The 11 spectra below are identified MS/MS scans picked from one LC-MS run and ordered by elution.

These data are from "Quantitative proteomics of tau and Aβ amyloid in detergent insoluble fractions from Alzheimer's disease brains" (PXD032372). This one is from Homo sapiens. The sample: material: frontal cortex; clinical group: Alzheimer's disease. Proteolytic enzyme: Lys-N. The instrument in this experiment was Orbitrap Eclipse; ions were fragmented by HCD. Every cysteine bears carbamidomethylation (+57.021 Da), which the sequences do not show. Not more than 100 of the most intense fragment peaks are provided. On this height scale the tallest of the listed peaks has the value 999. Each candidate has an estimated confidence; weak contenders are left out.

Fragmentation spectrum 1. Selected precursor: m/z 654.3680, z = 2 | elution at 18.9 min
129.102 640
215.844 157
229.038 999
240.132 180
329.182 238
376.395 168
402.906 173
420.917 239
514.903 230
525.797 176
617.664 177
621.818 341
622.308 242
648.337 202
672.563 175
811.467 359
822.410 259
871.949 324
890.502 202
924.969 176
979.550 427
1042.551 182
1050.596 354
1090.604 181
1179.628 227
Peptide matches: {"KEAPAPPKAEAKA": "99%"}
Protein: Large ribosomal subunit protein uL23 (RPL23A, P62750)
Organism: Homo sapiens
Stretches of unproven order: P4-A5, P6-A9, E10-A11, K12-A13
Fragment annotation: 979.550 y_10, 811.467 y_8, 1050.596 y_11, 329.182 b_3, 1179.628 y_12, 890.502 b_9, 1090.604 b_11, 240.132 b_2-H2O, 525.797 y_11++

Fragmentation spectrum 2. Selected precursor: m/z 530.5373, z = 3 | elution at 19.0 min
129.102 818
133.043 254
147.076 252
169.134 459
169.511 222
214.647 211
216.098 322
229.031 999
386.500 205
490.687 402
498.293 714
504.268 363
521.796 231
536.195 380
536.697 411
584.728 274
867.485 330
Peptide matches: {"KKSCCSCCPVGCS": "90%"}
Protein: Metallothionein-1F (MT1F, P04733)
Organism: Homo sapiens
Stretches of unproven order: S3-C4, C5-C8, V10-S13
Fragment annotation: 129.102 b_2++, 536.697 b_8++ iso1, 536.195 b_8++, 504.268 b_4, 584.728 b_9++, 133.043 imm. C(cam)

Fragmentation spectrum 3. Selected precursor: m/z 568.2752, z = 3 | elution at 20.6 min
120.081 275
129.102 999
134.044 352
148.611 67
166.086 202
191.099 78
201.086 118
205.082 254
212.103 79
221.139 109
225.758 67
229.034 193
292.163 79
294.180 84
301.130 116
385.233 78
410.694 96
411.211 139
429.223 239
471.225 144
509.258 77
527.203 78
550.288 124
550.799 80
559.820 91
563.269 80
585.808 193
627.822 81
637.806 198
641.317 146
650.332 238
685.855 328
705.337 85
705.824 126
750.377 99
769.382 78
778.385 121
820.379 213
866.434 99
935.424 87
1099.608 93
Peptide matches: {"KYHPDKNPNEGEKF": "90%"}
Protein: DnaJ homolog subfamily A member 1 (DNAJA1, P31689)
Organism: Homo sapiens
Stretches of unproven order: K1-Y2, P4-D5, K6-N7, P8-E12
Fragment annotation: 120.081 imm. F, 429.223 b_3, 820.379 y_7, 166.086 y_1, 637.806 y_11++, 641.317 b_5, 471.225 y_12+++, 411.211 b_3-H2O, 410.694 y_7++, 705.337 b_12++, 294.180 y_2, 292.163 b_2, 769.382 b_13++, 509.258 b_4-NH3

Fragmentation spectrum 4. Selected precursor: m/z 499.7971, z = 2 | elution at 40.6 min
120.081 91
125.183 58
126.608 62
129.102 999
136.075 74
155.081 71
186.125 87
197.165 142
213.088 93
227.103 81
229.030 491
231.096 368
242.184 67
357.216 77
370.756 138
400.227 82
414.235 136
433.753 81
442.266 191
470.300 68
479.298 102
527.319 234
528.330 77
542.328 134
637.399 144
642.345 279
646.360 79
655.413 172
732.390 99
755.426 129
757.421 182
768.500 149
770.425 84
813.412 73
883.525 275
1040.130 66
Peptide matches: {"KLDGKLIDP": "99%"}
Protein: Heterogeneous nuclear ribonucleoprotein D-like (HNRNPDL, O14979)
Organism: Homo sapiens
Stretches of unproven order: K1-L2
Fragment annotation: 231.096 y_2, 883.525 b_8, 442.266 b_8++, 757.421 y_7, 655.413 b_6, 768.500 b_7, 637.399 b_6-H2O, 414.235 b_4, 542.328 b_5, 213.088 y_2-H2O, 433.753 b_8-NH3++, 357.216 b_3, 470.300 internal KLID, 242.184 b_2

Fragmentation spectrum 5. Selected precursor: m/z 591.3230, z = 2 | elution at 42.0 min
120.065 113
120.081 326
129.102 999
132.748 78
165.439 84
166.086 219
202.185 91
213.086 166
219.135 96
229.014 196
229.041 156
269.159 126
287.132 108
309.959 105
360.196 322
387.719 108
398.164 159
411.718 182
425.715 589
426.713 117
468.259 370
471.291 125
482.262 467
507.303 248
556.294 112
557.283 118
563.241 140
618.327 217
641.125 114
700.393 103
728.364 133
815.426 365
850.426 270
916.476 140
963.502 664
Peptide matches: {"KLQHPDMLVT": "98%"}
Protein: Band 4.1-like protein 1 (EPB41L1, Q9H4G0)
Organism: Homo sapiens
Stretches of unproven order: K1-H4, P5-D6
Fragment annotation: 963.502 b_8, 425.715 b_7++, 482.262 b_8++, 360.196 b_6++, 850.426 b_7, 507.303 b_4, 120.065 y_1, 219.135 y_2

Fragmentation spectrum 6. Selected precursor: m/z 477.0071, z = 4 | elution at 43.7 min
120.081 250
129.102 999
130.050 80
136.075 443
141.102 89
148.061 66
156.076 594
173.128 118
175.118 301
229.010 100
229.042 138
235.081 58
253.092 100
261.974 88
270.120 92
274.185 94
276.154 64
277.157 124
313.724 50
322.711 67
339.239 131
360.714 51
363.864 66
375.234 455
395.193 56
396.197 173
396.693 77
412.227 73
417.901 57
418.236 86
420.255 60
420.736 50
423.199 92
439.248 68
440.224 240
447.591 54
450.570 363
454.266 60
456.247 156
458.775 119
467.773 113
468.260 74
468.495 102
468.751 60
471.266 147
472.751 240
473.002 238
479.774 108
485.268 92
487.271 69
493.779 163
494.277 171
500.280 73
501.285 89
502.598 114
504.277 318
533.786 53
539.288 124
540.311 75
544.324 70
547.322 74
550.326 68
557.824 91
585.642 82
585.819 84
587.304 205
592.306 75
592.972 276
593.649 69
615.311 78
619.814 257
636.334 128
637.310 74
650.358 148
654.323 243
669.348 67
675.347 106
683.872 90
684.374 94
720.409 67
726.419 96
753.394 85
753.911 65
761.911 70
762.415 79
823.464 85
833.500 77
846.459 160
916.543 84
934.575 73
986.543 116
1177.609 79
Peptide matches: {"KGNRPAILTYHDVGLNH": "99%"}
Protein: Protein NDRG4 (NDRG4, Q9ULP0)
Organism: Homo sapiens
Stretches of unproven order: G2-Y10
Fragment annotation: 156.076 y_1, 136.075 imm. Y, 592.972 y_16+++, 654.323 y_6, 440.224 y_4, 472.751 prec-NH3++++, 473.002 prec-NH3++++ iso1, 396.197 y_7++, 456.247 b_12+++, 539.288 y_5, 467.773 b_9-NH3++, 675.347 b_12-NH3++, 253.092 y_2-NH3, 684.374 b_12++ iso1, 270.120 y_2, 423.199 y_4-NH3, 557.824 b_10++, 683.872 b_12++, 418.236 b_11+++ iso1, 753.394 b_14-NH3++, 762.415 b_14++ iso1, 833.500 b_8-NH3, 761.911 b_14++, 439.248 b_4-NH3, 720.409 b_7-NH3, 417.901 b_11+++, 360.714 b_7-NH3++

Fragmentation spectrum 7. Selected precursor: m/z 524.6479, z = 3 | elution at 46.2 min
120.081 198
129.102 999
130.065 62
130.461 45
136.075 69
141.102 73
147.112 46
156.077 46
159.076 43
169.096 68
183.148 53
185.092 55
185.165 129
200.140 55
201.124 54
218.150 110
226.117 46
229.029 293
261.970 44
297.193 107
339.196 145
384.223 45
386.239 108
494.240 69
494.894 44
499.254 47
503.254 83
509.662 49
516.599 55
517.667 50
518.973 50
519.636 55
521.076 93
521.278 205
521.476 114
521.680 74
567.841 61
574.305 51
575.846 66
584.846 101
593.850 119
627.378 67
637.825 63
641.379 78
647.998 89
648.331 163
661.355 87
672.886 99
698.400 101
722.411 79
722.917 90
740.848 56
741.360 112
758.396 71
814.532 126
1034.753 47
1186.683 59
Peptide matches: {"KVIRIGFPSTSPAKA": "90%"}
Protein: CAP-Gly domain-containing linker protein 2 (CLIP2, Q9UDT6)
Organism: Homo sapiens
Stretches of unproven order: I3-F7, S9-S11, P12-A13, K14-A15
Fragment annotation: 120.081 imm. F, 814.532 b_7, 593.850 b_11++, 218.150 y_2, 386.239 y_4, 297.193 internal PAK, 584.846 b_11-H2O++, 672.886 y_13++, 722.917 y_14++ iso1, 661.355 y_7, 722.411 y_14++, 758.396 y_8, 1186.683 b_11, 200.140 y_2-H2O, 201.124 y_2-NH3, 518.973 prec-NH3+++, 384.223 internal SPAK

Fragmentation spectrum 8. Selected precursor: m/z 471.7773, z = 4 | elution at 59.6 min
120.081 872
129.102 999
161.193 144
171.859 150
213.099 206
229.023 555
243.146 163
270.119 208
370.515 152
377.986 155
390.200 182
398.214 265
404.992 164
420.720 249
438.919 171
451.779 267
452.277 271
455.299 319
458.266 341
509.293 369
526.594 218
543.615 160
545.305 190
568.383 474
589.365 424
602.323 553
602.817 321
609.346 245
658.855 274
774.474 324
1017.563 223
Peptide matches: {"KNVLLLGEDGAGKTSLIR": "90%"}
Protein: Cytoplasmic dynein 1 light intermediate chain 1 (DYNC1LI1, Q9Y6G9)
Organism: Homo sapiens
Stretches of unproven order: K1-N2, V3-L4, G7-E8, G10-A11, G12-K13, T14-R18
Fragment annotation: 602.323 y_12++, 568.383 b_5, 589.365 y_5, 509.293 y_10++, 774.474 y_7, 455.299 b_4, 658.855 y_13++, 452.277 y_9++ iso1, 451.779 y_9++, 1017.563 y_10, 243.146 b_2

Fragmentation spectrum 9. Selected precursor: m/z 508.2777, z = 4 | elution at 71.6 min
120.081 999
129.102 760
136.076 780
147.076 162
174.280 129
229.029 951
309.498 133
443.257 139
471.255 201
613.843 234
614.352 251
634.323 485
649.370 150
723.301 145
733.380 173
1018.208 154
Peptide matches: {"KNLDYVATSIHEAVTKIQ": "90%"}
Protein: Aspartate aminotransferase, cytoplasmic (GOT1, P17174)
Organism: Homo sapiens
Stretches of unproven order: K1-D4, T8-I17
Fragment annotation: 136.076 imm. Y, 634.323 b_5, 613.843 y_11++, 471.255 b_4, 733.380 b_6, 147.076 y_1, 649.370 y_12++

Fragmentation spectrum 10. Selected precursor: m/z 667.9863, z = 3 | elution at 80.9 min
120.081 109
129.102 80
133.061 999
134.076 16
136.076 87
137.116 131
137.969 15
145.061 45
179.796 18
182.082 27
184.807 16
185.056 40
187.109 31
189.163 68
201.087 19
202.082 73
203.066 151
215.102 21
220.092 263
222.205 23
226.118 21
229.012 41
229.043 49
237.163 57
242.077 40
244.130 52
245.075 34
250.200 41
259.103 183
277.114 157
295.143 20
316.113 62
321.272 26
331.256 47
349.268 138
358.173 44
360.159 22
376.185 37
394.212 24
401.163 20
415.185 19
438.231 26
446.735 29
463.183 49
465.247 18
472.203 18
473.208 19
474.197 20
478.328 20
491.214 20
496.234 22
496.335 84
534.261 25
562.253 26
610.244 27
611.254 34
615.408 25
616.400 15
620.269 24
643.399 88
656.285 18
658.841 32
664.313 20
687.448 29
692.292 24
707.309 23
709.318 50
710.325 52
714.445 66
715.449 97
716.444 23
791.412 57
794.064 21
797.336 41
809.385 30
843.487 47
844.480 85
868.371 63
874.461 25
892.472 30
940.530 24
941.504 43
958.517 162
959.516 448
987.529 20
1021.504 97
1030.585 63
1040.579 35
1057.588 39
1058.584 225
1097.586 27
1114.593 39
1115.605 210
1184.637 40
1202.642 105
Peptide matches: {"KCLELFTELAEDKENY": "90%"}
Protein: Heat shock protein HSP 90-alpha (HSP90AA1, P07900)
Organism: Homo sapiens
Stretches of unproven order: K1-F6, E11-N15
Fragment annotation: 120.081 imm. F, 1021.504 b_8, 136.076 imm. Y, 868.371 y_7, 791.412 b_6, 797.336 y_6, 446.735 b_7++, 182.082 y_1

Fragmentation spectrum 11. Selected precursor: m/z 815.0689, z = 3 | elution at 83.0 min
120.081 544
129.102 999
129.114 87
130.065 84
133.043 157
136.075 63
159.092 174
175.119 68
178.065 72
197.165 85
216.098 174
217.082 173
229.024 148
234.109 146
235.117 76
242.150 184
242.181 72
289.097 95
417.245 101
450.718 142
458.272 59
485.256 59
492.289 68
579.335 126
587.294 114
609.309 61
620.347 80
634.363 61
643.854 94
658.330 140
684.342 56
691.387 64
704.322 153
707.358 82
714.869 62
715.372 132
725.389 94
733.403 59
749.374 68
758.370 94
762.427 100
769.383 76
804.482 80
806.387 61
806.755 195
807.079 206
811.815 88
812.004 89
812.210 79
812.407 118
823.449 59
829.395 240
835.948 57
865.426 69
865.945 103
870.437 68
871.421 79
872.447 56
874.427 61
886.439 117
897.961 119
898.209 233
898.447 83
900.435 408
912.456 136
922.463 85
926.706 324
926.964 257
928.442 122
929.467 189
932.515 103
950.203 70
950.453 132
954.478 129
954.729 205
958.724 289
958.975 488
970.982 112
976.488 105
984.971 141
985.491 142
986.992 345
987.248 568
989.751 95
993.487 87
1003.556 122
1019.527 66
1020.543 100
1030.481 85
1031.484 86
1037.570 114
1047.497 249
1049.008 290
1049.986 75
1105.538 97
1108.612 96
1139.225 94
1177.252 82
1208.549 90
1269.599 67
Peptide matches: {"KNWSAAGNAFCQAAQLHLQLQS": "99%"}
Protein: Alpha-soluble NSF attachment protein (NAPA, P54920)
Organism: Homo sapiens
Stretches of unproven order: K1-A5, G7-N8, C11-Q12, A14-L16, Q21-S22
Fragment annotation: 120.081 imm. F, 900.435 b_9, 1049.008 b_19++, 1047.497 b_10, 829.395 b_8, 216.098 y_2-H2O, 159.092 imm. W, 217.082 y_2-NH3, 133.043 imm. C(cam), 234.109 y_2, 450.718 b_9++, 984.971 b_18++, 658.330 b_6, 928.442 b_17++, 587.294 b_5, 1037.570 y_9, 1020.543 y_9-NH3, 1105.538 b_20++, 1108.612 y_10, 725.389 y_6, 1031.484 b_10-NH3 iso1, 1030.481 b_10-NH3